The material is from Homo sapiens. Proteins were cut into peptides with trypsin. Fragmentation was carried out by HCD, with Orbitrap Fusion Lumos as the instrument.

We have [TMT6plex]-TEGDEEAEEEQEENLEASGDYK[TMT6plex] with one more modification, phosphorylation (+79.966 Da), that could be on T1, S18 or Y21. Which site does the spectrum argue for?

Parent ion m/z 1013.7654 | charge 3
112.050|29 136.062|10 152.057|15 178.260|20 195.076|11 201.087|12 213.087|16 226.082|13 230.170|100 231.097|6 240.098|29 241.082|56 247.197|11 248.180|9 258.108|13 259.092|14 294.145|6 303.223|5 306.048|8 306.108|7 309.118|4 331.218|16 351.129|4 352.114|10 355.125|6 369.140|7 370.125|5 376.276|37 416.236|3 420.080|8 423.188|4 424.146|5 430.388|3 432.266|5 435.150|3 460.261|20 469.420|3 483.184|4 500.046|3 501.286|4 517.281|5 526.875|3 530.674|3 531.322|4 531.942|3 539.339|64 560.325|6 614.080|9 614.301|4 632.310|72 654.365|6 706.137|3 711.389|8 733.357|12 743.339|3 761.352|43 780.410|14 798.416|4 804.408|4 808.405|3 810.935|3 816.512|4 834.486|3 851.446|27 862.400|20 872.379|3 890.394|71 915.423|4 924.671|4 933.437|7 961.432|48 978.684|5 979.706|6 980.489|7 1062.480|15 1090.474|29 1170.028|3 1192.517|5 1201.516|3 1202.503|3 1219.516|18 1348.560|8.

The site is S18: [TMT6plex]-TEGDEEAEEEQEENLEAS[Phospho]GDYK[TMT6plex]. Ion evidence (y2 at 539.339, y3 at 654.365 and y4 at 711.389) fits S18, not Y21. Modification at S18 explains b4 at 632.310, b6 at 890.394 and b7 at 961.432; modification at T1 does not.

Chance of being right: 99%
Identified fragments: 230.17 whole tag, 632.31 b4, 890.39 b6, 539.34 y2, 241.08 internal-EE-18, 961.43 b7, 761.35 b5, 376.28 y1, 240.10 internal-EQ-18, 1090.47 b8, 851.45 y6-98, 460.26 b2, 862.40 a6, 1219.52 b9, 331.22 b1, 1062.48 a8, 780.41 y5-98, 259.09 internal-EE, 258.11 internal-EQ, 733.36 y11-98^2, 201.09 internal-EA, 711.39 y4, 1348.56 b10, 933.44 a7, 980.49 y7-98, 654.37 y3, 231.10 internal-EE-28, 517.28 b3, 303.22 a1, 432.27 a2, 614.30 b4-18, 743.34 b5-18, 1201.52 b9-18, 872.38 b6-18